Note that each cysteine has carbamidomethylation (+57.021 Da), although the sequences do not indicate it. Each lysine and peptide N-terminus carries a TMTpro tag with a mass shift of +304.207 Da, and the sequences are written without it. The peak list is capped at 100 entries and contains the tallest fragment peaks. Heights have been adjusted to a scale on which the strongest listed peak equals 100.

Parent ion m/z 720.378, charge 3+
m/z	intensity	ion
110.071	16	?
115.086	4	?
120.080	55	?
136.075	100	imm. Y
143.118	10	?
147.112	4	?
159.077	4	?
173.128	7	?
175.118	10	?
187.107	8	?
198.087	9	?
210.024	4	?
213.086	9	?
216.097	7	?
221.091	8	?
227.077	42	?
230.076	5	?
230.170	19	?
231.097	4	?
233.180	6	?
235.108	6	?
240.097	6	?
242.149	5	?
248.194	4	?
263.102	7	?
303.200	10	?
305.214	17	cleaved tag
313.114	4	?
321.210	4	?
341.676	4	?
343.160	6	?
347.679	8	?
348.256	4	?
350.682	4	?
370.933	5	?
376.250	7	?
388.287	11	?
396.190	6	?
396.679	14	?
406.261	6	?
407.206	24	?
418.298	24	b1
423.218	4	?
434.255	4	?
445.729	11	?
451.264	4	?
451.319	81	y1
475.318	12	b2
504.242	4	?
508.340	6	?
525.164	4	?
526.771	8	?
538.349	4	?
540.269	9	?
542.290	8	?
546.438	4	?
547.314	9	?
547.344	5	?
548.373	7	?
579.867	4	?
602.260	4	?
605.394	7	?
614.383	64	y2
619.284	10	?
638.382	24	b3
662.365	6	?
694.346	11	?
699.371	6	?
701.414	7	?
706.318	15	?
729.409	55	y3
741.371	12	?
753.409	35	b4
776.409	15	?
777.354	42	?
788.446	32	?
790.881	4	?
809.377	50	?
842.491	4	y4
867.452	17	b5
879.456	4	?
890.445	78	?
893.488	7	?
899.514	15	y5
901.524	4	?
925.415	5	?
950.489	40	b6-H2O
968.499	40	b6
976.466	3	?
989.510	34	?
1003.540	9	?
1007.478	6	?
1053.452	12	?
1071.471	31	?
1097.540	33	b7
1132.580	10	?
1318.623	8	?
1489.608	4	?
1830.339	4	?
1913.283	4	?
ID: IGYDNTEYGIDYK
Probability: 0.99
Formula: C86[13C]14H149N17[15N]4O31
Theoretical neutral mass: 2158.1079 Da
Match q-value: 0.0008
Measured neutral mass: 2158.112 Da
Order taken from the database: none

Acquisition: Digestion was done with trypsin. Spectra from Orbitrap Exploris 480. These are deconvoluted peaks, so an ion of higher charge, the precursor included, can appear at its 1+ m/z.